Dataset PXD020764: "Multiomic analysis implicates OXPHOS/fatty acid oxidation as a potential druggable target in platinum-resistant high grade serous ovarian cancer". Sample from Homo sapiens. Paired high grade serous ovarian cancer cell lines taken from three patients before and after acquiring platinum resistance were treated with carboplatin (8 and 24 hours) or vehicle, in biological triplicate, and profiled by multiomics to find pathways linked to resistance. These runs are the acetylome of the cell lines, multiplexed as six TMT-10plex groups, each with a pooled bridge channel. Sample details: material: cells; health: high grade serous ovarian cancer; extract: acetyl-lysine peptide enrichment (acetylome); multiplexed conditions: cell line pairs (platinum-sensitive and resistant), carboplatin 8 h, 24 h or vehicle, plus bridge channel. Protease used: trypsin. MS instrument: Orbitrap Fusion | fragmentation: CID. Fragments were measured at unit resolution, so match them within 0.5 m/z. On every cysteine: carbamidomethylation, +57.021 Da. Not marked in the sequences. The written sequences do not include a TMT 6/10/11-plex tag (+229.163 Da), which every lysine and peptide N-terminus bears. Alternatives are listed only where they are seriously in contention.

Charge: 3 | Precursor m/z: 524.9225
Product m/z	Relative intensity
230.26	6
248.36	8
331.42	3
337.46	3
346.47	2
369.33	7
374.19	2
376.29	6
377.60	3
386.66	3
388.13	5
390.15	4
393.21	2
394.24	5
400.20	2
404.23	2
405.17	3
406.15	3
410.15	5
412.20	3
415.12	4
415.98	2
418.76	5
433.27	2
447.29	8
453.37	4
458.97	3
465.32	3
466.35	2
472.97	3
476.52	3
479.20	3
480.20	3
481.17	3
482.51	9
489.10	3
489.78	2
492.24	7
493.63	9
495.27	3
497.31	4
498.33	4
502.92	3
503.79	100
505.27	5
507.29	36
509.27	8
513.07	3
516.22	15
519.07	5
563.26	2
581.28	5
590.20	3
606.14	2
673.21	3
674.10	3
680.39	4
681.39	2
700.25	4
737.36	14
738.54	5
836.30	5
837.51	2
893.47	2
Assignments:
480.20 → b2
563.26 → b3-H2O
581.28 → b3
590.20 → y4
680.39 → b4
681.39 → b4 13C
737.36 → b5
738.54 → b5 13C
836.30 → y6
Peptide: SYTVGVM(+15.99)MM(+15.99)HR
Probability: 70%
Next best: SYTVGVM(+15.99)M(+15.99)MHR (confidence 15%); SYTVGVMM(+15.99)M(+15.99)HR (confidence 10%)
Positional isomers that this scan does not fully resolve.
Protein's organism: Homo sapiens
Measured neutral mass: 1571.746 Da